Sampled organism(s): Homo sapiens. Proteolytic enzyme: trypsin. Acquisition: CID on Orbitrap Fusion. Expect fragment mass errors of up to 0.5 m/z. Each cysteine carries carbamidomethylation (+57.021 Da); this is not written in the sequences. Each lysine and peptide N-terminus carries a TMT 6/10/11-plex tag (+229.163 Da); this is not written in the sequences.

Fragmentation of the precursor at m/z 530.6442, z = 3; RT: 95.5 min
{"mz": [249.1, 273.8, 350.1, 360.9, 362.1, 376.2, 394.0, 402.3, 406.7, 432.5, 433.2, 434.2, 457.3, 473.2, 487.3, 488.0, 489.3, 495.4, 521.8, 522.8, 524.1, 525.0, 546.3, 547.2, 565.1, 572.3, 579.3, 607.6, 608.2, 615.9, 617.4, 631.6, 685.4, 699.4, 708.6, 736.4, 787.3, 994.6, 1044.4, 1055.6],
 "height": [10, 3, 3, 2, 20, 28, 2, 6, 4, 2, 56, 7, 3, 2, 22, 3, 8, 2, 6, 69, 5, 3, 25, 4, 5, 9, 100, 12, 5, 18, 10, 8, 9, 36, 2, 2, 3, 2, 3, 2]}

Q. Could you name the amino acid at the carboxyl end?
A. K = lysine.

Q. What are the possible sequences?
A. HSGYLWAIGK
Confidence: firm, 99%

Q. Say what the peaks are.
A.
m/z 376.2: y1
m/z 433.2: y2
m/z 546.3: y3
m/z 273.8: y3 2+
m/z 617.4: y4
m/z 402.3: y5 2+
m/z 787.3: b5
m/z 487.3: b6 2+
m/z 1044.4: b7
m/z 522.8: b7 2+
m/z 579.3: b8 2+
m/z 607.6: b9 2+
m/z 434.2: y2 iso1
m/z 547.2: y3 iso1

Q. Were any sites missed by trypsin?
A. Zero missed sites.

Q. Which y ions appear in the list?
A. y1, y2, y3, y4 and y5.

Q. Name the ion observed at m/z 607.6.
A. m/z 607.6 is due to b9 2+, that is, the first 9 residues (HSGYLWAIG), charge 2+.

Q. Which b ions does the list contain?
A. b5, b6, b7, b8 and b9.